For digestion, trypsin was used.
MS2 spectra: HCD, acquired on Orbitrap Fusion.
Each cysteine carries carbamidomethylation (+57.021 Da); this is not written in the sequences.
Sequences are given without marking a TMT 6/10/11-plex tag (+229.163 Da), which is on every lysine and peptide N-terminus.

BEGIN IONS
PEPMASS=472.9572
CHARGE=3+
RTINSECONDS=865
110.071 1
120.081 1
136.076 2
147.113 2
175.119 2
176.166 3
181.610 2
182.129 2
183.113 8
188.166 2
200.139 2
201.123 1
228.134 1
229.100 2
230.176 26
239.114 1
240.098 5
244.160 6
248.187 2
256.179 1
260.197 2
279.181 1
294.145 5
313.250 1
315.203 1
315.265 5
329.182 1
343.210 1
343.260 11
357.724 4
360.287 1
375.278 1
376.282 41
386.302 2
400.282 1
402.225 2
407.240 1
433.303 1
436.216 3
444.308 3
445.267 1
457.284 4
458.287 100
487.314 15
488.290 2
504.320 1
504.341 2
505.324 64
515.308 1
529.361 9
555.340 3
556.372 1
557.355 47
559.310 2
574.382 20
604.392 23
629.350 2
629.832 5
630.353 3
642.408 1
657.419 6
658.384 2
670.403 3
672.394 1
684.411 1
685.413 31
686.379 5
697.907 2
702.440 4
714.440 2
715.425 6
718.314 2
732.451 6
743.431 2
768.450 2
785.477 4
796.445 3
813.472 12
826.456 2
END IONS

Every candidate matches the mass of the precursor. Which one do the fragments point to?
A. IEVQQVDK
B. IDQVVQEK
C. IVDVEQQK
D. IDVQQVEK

D, i.e. IDVQQVEK. The b and y ions that match come to 2 for A, 6 for B, 4 for C and 9 for D.

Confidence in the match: 99%
Peak annotations:
244.16 → y2-H2O++
315.27 → a1
343.26 → b1
357.72 → y4-H2O++
376.28 → y1
458.29 → b2
487.31 → y2-H2O
488.29 → y2-NH3
505.32 → y2
529.36 → a3
557.36 → b3
604.39 → y3
657.42 → a4
685.41 → b4
714.44 → y4-H2O
715.43 → y4-NH3
732.45 → y4
785.48 → a5
796.45 → b5-NH3
813.47 → b5